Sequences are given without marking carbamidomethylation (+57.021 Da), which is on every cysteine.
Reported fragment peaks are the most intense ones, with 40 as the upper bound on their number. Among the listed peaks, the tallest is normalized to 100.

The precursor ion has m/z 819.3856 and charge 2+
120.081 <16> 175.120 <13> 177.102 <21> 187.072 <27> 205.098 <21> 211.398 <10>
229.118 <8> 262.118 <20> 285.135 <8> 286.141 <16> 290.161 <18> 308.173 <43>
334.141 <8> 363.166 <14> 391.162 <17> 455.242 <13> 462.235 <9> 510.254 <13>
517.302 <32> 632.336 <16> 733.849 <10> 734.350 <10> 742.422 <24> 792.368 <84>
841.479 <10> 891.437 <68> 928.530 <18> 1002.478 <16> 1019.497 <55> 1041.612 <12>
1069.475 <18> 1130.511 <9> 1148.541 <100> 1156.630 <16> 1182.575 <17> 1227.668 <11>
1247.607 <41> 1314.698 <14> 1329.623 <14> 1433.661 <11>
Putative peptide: GFGEVEQVCDTQLR, high, 99%
Molecular formula: C68H108N20O25S; Intensity explained: 68%; Backbone bonds with an ion: 10 of 13; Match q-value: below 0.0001; Protein match: UDP-N-acetylenolpyruvoylglucosamine reductase (murB, Q57C80); Neutral mass: 1636.757 Da
Explained peaks: 1148.541 y9, 792.368 y6, 891.437 y7, 1019.497 y8, 1247.607 y10, 517.302 y4, 187.072 internal GE, 205.098 b2, 177.102 a2, 262.118 b3, 391.162 b4, 286.141 internal GEV, 1002.478 y8-NH3, 632.336 y5, 120.081 immonium F, 363.166 a4, 175.120 y1, 510.254 y8^2+, 1433.661 y12, 334.141 internal FGE, 229.118 internal EV
Probable co-eluting peptide: VGPASADLSVGPVVSQR, charge 2, m/z 819.95; its peaks: 742.422 y7, 1041.612 y10, 1156.630 y11, 1227.668 y12, 1314.698 y13

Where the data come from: The material is from Brucella abortus. enzyme=trypsin. Measured on Q Exactive.